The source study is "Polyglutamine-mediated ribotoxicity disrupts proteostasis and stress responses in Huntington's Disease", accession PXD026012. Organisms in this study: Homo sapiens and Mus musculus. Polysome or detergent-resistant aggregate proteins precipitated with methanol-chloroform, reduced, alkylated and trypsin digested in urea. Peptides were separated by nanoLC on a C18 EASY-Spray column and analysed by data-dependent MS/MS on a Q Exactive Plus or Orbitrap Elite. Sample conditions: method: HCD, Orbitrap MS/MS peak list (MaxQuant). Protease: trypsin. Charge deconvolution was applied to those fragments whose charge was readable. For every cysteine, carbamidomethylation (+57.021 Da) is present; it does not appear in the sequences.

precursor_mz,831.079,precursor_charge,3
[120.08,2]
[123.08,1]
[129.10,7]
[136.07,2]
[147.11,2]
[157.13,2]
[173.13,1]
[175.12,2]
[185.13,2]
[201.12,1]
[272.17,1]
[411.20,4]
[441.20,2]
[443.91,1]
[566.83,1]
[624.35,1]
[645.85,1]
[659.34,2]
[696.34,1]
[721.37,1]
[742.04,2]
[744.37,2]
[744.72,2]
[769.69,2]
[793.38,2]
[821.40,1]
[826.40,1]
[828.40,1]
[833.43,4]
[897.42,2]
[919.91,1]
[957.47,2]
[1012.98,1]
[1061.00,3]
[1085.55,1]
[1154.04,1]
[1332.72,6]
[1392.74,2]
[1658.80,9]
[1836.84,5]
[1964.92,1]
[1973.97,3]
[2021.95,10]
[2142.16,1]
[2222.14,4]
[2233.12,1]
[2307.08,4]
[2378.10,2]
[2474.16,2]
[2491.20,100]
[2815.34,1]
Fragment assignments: no assignments
Likeliest peptide: none found
Observed mass: 2490.215 Da